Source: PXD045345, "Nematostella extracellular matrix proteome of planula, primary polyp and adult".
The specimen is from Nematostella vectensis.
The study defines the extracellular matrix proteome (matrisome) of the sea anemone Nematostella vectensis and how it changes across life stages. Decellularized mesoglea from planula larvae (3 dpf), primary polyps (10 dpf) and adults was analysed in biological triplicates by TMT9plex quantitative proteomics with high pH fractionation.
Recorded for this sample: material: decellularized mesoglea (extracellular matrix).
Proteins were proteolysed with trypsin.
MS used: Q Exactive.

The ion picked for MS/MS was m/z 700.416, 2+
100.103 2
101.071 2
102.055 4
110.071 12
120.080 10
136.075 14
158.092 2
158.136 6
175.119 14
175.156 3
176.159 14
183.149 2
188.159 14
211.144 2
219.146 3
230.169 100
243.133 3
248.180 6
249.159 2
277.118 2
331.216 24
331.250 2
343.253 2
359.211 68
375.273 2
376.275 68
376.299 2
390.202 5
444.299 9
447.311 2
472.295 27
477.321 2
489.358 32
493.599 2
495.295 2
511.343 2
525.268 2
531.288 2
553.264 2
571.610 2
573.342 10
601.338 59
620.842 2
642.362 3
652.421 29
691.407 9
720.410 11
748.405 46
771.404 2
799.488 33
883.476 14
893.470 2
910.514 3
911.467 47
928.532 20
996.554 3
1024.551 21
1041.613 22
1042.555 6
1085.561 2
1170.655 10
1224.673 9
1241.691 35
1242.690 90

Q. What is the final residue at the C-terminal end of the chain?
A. Lysine, symbol K.

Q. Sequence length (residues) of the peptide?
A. 7 residues in total.

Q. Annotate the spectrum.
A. 376.28 -> y1, 489.36 -> y2, 652.42 -> y3, 799.49 -> y4, 928.53 -> y5, 1041.61 -> y6, 359.21 -> b1, 472.30 -> b2, 601.34 -> b3, 748.41 -> b4, 911.47 -> b5, 1024.55 -> b6, 910.51 -> y5-H2O, 331.22 -> a1, 444.30 -> a2, 573.34 -> a3, 720.41 -> a4, 883.48 -> a5, 996.55 -> a6, 691.41 -> precursor-H2O²⁺, 243.13 -> internal-LE, 277.12 -> internal-EF, 390.20 -> internal-LEF, 553.26 -> internal-LEFY, 102.06 -> immonium E, 120.08 -> immonium F, 136.08 -> immonium Y, 230.17 -> cleaved tag

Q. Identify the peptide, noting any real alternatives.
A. [TMT6plex]-ELEFYIK[TMT6plex] [high]

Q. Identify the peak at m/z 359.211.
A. Ion b1 is the peak at m/z 359.211: the first residue (E), charge 1+.